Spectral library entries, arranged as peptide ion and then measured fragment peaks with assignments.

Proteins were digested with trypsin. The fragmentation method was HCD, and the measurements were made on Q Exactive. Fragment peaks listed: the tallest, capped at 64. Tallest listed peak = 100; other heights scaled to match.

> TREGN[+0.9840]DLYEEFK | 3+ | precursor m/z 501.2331
110.072 : 10%
119.050 : 5%
120.081 : 19% = imm(F)
129.103 : 20% = y1-18
130.087 : 7% = y1-17
136.076 : 66% = imm(Y)
141.102 : 5%
143.118 : 6%
147.113 : 20% = y1
159.092 : 5%
169.097 : 7%
171.113 : 4%
173.092 : 6%
173.128 : 10%
175.119 : 21%
185.165 : 5%
199.181 : 8%
201.087 : 7%
201.124 : 8%
203.049 : 8%
207.113 : 5%
215.140 : 6%
227.175 : 5%
235.107 : 7%
258.145 : 5%
268.166 : 5%
293.113 : 9% = int YE
294.181 : 27% = y2
302.121 : 5%
312.101 : 9%
330.112 : 7%
337.641 : 7% = b6^2
342.138 : 5%
358.169 : 10% = y5^2
371.673 : 5%
380.187 : 8%
399.258 : 13%
405.214 : 11% = y3-18
422.157 : 9% = int YEE
423.223 : 9% = y3
433.731 : 8%
434.283 : 5%
489.252 : 7%
498.250 : 8%
514.299 : 5%
527.312 : 5%
530.347 : 6%
533.770 : 55%
535.264 : 7%
552.267 : 31% = y4
559.248 : 12% = b5
583.304 : 10%
583.797 : 4%
629.411 : 8%
656.258 : 5% = b6-18
670.341 : 5%
674.274 : 100% = b6
677.368 : 6%
701.391 : 4%
715.329 : 52% = y5
759.381 : 5%
777.380 : 7%
787.357 : 29% = b7
828.400 : 8%
Probability correct: 95%

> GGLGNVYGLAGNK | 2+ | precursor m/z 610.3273
85.029 : 8%
86.097 : 100% = imm(L/I)
101.072 : 5%
102.056 : 6%
120.081 : 18%
127.087 : 8%
129.102 : 31% = y1-18
130.087 : 5% = y1-17
136.076 : 12% = imm(Y)
143.118 : 8% = int GL-28
147.113 : 13% = y1
171.113 : 7% = int GL
172.072 : 7% = int GN
173.129 : 5%
175.120 : 9%
180.102 : 7%
183.112 : 5%
186.123 : 7% = int NV-28
187.144 : 4%
199.181 : 5%
200.141 : 5% = a3
201.123 : 15%
214.120 : 5% = int NV
226.119 : 6%
228.134 : 13% = b3
229.118 : 10%
237.123 : 4%
240.134 : 5%
243.147 : 5% = y2-18
248.161 : 8%
249.124 : 7%
257.160 : 4% = a4
261.157 : 11% = y2
269.088 : 15%
271.140 : 7% = int GNV
283.141 : 4%
285.156 : 12% = b4
288.203 : 12%
318.178 : 17% = y3
354.177 : 17%
368.157 : 8%
382.172 : 28% = b5-17
389.216 : 22% = y4
408.223 : 4%
453.245 : 13%
470.274 : 5% = a6
481.241 : 21% = b6-17
498.270 : 9% = b6
502.302 : 6% = y5
559.321 : 43% = y6
566.289 : 4%
601.323 : 10% = precursor-18^2
691.365 : 9%
705.356 : 5% = y7-17
722.384 : 88% = y7
729.359 : 10%
821.452 : 23% = y8
841.914 : 6%
892.416 : 6%
925.453 : 5%
935.493 : 14% = y9
992.516 : 32% = y10
993.497 : 29%
1063.500 : 4%
Probability correct: 99%